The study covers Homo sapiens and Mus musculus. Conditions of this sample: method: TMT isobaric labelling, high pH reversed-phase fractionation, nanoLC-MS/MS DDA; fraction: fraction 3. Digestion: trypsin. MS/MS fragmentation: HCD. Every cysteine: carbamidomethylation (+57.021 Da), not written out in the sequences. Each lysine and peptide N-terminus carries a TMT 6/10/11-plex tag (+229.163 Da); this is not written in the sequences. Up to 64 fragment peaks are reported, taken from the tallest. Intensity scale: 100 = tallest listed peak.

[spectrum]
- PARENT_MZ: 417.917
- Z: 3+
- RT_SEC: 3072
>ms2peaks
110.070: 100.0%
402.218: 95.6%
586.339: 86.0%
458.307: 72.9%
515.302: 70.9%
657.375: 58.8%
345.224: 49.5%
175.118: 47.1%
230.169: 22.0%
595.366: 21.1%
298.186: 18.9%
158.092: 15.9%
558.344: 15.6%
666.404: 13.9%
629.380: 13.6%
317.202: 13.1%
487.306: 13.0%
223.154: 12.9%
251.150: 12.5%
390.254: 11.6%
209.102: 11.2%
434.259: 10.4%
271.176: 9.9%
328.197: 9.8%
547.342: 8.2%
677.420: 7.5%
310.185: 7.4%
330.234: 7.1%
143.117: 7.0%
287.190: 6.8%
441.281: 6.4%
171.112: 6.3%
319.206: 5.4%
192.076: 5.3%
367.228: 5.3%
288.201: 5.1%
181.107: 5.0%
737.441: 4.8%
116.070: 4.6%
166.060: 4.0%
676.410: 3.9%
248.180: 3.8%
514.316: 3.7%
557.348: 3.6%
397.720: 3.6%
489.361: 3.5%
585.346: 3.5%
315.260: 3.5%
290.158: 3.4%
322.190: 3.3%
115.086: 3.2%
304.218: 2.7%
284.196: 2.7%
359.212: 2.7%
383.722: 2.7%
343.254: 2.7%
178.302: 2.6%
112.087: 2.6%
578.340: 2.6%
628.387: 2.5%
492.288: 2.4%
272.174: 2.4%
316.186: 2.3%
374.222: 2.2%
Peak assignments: y1 = 175.118, y2 = 288.201, y3 = 345.224, y4 = 458.307, y5 = 595.366, y5²⁺ = 298.186, y6 = 666.404, y7 = 737.441, b1 = 287.190, b2 = 402.218, b3 = 515.302, b4 = 586.339, b5 = 657.375, b6²⁺ = 397.720, y1-NH3 = 158.092, y2-NH3 = 271.176, y3-NH3 = 328.197, y4-NH3 = 441.281, y5-NH3 = 578.340, a2 = 374.222, a3 = 487.306, a4 = 558.344, a5 = 629.380, internal LG-CO = 143.117, internal LG = 171.112, internal AH-CO = 181.107, internal AH = 209.102, internal HL-CO = 223.154, internal HL = 251.150, internal LGL = 284.196, immonium H = 110.070, immonium R-NH3 = 112.087, cleaved tag = 230.169
Top candidate: GDLAAHLGLR
Posterior probability: 0.99
Runners-up: n/a
Mods: only the fixed ones
Calculated mass: 1250.7298 Da
Share of listed intensity explained: 85%
Bond coverage: 9 of 9
From protein: Microtubule cross-linking factor 1 (Mtcl1, Q3UHU5)
Organism: Mus musculus